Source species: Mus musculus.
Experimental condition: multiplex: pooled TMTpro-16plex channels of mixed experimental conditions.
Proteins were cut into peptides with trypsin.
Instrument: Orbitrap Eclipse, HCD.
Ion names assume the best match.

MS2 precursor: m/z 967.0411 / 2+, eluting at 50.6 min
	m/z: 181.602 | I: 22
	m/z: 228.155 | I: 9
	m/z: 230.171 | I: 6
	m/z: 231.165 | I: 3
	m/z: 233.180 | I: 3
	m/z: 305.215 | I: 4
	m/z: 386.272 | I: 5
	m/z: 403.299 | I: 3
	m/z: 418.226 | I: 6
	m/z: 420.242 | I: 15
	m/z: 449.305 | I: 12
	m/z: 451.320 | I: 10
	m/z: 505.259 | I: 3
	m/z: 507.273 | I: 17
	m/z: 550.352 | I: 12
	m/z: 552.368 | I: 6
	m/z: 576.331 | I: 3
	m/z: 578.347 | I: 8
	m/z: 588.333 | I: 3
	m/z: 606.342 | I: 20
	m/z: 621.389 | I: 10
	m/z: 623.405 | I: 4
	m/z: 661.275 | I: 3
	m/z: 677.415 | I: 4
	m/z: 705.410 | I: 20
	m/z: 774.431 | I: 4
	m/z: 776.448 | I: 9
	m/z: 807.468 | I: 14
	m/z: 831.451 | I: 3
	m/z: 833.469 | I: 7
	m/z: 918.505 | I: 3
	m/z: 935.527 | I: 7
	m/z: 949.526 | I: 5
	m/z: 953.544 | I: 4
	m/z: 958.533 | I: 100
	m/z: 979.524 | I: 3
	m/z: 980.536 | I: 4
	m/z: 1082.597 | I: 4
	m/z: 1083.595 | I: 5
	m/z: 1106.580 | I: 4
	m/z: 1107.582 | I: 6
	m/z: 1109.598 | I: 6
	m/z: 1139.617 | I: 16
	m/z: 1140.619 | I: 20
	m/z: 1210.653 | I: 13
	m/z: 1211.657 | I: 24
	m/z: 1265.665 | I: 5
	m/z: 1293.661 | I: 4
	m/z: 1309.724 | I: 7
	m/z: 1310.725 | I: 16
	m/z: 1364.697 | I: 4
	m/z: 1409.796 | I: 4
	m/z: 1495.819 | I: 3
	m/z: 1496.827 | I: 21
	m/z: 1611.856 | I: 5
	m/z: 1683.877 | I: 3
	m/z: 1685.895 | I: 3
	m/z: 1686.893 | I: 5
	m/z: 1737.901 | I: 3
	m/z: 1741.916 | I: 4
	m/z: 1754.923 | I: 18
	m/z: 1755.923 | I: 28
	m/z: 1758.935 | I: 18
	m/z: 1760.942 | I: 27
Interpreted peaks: 958.533 -> y5, 705.410 -> b4, 606.342 -> b3, 507.273 -> b2, 420.242 -> b1, 1210.653 -> y8-18, 451.320 -> y1, 578.347 -> a3, 1309.724 -> y9-18, 552.368 -> y2, 305.215 -> intact tag, 677.415 -> a4, 1495.819 -> y11-18, 588.333 -> b3-18
Best candidate: [TMTpro]-DSVVVNGFVC[Carbamidomethyl]TK[TMTpro] [almost certain]
Mods: a TMTpro tag on the N-terminus, carbamidomethylation on C10 and a TMTpro tag on K12 | Calculated monoisotopic mass: 1932.0636 Da | Mass error: +2.1 ppm | Explained intensity: 36% | Cleavages seen: 7 of 11 | Source protein: 1-phosphatidylinositol 3-phosphate 5-kinase (Pikfyve, Q9Z1T6) | Location: 677-688 | Species: Mus musculus | Neutral mass: 1932.068 Da | Order taken from the database: V5-G7, F8-C10